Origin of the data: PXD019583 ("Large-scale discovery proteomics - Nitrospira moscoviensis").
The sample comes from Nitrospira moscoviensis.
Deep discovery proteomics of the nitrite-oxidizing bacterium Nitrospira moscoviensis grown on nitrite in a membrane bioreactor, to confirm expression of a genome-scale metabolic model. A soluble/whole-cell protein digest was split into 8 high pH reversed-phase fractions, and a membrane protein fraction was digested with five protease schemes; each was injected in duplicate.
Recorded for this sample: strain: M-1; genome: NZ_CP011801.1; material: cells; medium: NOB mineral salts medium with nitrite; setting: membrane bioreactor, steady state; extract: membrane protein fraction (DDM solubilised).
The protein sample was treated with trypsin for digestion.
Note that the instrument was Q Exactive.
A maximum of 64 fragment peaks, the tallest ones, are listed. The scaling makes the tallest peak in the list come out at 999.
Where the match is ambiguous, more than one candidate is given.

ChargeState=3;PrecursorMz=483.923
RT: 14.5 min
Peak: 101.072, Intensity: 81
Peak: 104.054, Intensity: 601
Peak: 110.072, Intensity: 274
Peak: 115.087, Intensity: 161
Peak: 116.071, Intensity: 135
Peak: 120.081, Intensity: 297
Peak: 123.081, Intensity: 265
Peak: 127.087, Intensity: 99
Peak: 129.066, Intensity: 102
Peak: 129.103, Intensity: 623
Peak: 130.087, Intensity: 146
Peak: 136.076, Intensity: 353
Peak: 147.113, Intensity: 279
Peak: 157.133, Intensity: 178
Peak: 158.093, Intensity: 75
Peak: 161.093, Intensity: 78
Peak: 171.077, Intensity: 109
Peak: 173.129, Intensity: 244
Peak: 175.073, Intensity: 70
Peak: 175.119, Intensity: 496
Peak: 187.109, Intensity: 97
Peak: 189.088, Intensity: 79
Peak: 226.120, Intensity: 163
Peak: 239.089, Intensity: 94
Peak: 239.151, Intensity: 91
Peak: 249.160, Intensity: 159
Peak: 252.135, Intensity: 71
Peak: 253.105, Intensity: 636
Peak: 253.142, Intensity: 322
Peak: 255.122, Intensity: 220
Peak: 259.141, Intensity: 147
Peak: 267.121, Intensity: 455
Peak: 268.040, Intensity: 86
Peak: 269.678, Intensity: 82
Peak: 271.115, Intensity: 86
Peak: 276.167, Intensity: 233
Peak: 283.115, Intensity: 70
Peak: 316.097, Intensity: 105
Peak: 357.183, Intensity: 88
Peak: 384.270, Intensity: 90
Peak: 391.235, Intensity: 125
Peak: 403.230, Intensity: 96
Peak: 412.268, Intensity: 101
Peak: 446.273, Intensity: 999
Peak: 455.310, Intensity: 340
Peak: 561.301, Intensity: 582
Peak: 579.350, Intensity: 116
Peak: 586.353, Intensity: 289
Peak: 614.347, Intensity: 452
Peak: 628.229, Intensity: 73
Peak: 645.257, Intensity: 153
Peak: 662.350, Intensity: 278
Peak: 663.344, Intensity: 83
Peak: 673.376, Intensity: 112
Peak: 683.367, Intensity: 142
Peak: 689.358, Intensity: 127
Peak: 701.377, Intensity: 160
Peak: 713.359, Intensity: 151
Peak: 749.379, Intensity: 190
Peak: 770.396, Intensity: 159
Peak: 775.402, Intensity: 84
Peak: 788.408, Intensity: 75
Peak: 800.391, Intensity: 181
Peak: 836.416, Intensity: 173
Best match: VRGVAMSSTDGLTR (0.99)
Modified residues: none
Chemical formula: C58H104N20O21S
Explained intensity: 42%
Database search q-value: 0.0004
Species: Nitrospira moscoviensis
Precursor neutral mass: 1448.747 Da
Order not shown by the fragments: V1-V4, A5-M6, G11-L12
Peak assignments:
104.054,immonium M
120.081,b2-NH3++
158.093,y1-NH3
175.119,y1
239.151,b2-NH3
259.141,y2-NH3
276.167,y2
384.270,a4
412.268,b4
446.273,y4
561.301,y5
586.353,a6
614.347,b6
662.350,y6
683.367,b7-H2O
701.377,b7
749.379,y7
770.396,b8-H2O
788.408,b8
836.416,y8